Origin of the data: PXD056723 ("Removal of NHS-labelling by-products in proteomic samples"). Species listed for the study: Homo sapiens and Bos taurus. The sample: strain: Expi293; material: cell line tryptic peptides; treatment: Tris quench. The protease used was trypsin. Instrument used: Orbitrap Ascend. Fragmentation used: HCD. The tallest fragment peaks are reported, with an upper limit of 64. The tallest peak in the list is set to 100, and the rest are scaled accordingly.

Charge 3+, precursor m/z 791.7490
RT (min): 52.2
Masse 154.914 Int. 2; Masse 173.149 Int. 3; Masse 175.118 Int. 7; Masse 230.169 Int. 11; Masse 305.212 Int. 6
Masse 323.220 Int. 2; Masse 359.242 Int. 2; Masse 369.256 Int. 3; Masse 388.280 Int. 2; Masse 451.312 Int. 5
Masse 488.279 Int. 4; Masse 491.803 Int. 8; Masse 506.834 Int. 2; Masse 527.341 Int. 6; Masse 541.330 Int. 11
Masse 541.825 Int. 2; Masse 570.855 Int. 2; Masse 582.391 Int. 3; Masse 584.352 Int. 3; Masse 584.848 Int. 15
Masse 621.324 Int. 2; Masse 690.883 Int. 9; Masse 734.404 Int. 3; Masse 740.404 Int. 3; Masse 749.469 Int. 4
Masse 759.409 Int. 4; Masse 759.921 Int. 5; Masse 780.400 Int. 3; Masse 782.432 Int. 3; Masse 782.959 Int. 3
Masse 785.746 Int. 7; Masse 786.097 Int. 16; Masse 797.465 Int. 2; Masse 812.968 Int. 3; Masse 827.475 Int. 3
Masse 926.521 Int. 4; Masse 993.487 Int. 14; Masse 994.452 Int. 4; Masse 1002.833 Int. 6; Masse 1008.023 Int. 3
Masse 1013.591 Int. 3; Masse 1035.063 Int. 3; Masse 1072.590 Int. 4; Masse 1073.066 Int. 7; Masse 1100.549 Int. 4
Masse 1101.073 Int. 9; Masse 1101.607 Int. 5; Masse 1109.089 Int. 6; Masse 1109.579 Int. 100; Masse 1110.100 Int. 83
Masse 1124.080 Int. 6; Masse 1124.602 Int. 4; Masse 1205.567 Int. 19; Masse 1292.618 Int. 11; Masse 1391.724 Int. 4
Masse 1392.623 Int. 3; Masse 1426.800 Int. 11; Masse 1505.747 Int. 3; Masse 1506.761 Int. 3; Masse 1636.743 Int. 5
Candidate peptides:
1) (tmtpro)-K(tmtpro)MNVSPDVNYEELAR (probable)
Formula: C91[13C]14H171N23[15N]4O32S; Theoretical neutral mass: 2372.2655 Da; Error: -17.0 ppm; Cleavages seen: 10 of 14; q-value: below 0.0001
Annotated peaks: y1 +R 175.118, y3 +LA 359.242, y4 +E 488.279, y6 +YE 780.400, y8 +VN 993.487, y10 +PD 1205.567, y11 +S 1292.618, y13 +NV 1505.747, y14 +M 1636.743, b1++ +(tmtpro)-K(tmtpro) 369.256, b3++ +MN 491.803, b4++ +V 541.330, b5++ +S 584.848, b7++ +PD 690.883, b9++ +VN 797.465, b12++ +YEE 1008.023, prec-H2O+++ 785.746, prec-NH3+++ 786.097, whole tag 305.212, y13 isotope 1506.761